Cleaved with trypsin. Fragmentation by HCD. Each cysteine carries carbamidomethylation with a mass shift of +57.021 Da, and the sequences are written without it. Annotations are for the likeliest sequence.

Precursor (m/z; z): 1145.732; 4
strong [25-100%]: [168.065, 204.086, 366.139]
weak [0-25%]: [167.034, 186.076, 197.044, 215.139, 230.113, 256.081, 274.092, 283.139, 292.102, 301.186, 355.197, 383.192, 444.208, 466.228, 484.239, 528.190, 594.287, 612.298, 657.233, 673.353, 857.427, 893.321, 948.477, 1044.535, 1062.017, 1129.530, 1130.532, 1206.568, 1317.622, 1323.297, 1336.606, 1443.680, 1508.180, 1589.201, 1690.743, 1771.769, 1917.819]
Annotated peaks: -
Assignment: no reliable match